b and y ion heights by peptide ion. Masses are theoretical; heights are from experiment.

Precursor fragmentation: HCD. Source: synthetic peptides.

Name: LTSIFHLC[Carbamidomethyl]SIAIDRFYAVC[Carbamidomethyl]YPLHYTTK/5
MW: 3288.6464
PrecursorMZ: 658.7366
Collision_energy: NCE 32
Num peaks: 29
147.113 227 y1
215.139 517 b2
248.160 85 y2
302.171 49 b3
325.169 127 y5^2
349.208 119 y3
430.237 444 y7^2
511.769 104 y8^2
512.271 335 y4
530.268 35 b9^2
591.784 48 y9^2
606.971 51 y14^3
641.318 81 y10^2
649.330 329 y5
699.382 88 b6
706.687 33 y17^3
736.384 72 b13^2
762.414 184 y6
773.393 84 y19^3
826.736 43 y20^3
859.467 999 y7
910.117 81 y22^3
1022.531 182 y8
1059.527 103 y17^2
1059.528 103 y26^3
1059.529 103 b9
1159.586 75 y19^2
1182.561 113 y9
1239.601 43 y20^2

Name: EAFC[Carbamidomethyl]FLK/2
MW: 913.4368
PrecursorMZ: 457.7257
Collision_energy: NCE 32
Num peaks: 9
147.113 646 y1
201.087 82 b2
260.197 573 y2
284.152 42 y4^2
357.686 234 y5^2
407.265 698 y3
567.296 999 y4
714.364 532 y5
785.401 80 y6

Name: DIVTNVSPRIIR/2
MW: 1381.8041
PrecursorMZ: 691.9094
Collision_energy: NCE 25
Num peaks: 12
175.119 335 y1
229.118 135 b2
328.187 38 b3
401.287 29 y3
429.234 32 b4
528.320 79 y9^2
577.854 47 y10^2
634.396 999 y11^2
642.346 40 b6
654.441 37 y5
741.473 29 y6
1208.700 278 b11

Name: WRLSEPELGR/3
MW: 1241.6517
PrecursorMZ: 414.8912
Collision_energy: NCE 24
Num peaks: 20
173.116 17 y3^2
175.119 34 y1
232.140 170 y2
272.156 19 b4^2
286.164 999 y5^2
336.677 58 b5^2
343.188 56 b2
345.224 523 y3
385.203 93 b6^2
449.725 24 b7^2
474.267 322 y4
506.267 4 b8^2
528.793 45 y9^2
543.304 152 b4
571.320 583 y5
672.346 718 b5
700.362 7 y6
769.399 11 b6
787.394 3 y7
898.442 56 b7

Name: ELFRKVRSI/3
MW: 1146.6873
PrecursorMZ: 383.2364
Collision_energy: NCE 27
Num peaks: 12
132.102 24 y1
219.134 23 y2
243.134 12 b2
301.703 22 y5^2
375.235 138 y3
379.753 311 y6^2
453.288 999 y7^2
465.288 33 b7^2
474.303 216 y4
508.804 504 b8^2
509.830 255 y8^2
602.398 93 y5

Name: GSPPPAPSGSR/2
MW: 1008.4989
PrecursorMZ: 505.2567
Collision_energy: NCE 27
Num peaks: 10
242.114 11 b3
252.132 12 y5^2
336.177 45 y7^2
339.166 8 b4
384.704 184 y8^2
433.230 999 y9^2
503.257 23 y5
671.347 120 y7
768.400 147 y8
865.453 9 y9

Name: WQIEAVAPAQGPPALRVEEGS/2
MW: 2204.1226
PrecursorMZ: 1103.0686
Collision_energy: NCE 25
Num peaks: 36
315.145 299 b2
428.229 102 b3
520.225 8 y5
557.272 100 b4
628.309 134 b5
676.326 38 y6
704.365 50 y14^2
727.377 181 b6
739.884 36 y15^2
789.410 26 y7
789.418 26 y16^2
798.414 179 b7
824.936 8 y17^2
843.460 9 b16^2
860.447 10 y8
889.458 11 y18^2
895.467 8 b8
946.000 30 y19^2
957.500 36 y9
957.515 36 b18^2
966.504 21 b9
1010.029 7 y20^2
1022.037 17 b19^2
1050.547 10 b20^2
1054.553 122 y10
1094.563 93 b10
1111.574 175 y11
1151.584 34 b11
1239.633 55 y12
1310.670 36 y13
1407.723 999 y14
1478.760 544 y15
1577.828 135 y16
1648.865 98 y17
1777.908 84 y18
1890.992 53 y19

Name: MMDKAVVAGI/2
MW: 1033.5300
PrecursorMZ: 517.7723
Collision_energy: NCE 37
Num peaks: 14
132.102 854 y1
189.123 999 y2
260.160 144 y3
263.088 144 b2
359.229 16 y4
378.115 128 b3
458.297 11 y5
506.210 143 b4
577.247 427 b5
657.429 13 y7
676.316 384 b6
772.456 57 y8
775.384 101 b7
846.421 14 b8

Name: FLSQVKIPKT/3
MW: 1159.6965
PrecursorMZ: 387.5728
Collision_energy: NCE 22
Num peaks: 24
120.066 64 y1
173.110 1 y3^2
229.652 2 y4^2
248.160 13 y2
261.160 100 b2
293.700 3 y5^2
343.234 4 y6^2
345.213 79 y3
348.192 3 b3
352.211 3 b6^2
407.263 27 y7^2
408.753 4 b7^2
450.779 999 y8^2
458.297 28 y4
476.250 7 b4
507.321 511 y9^2
521.326 8 b9^2
575.319 10 b5
586.392 35 y5
685.461 49 y6
703.414 5 b6
813.519 7 y7
816.498 13 b7
900.551 6 y8

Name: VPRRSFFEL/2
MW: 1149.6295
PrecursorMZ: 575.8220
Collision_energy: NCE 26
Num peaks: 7
132.102 225 y1
197.128 81 b2
261.145 171 y2
445.753 122 b7^2
477.761 108 y7^2
510.275 999 b8^2
526.288 123 y8^2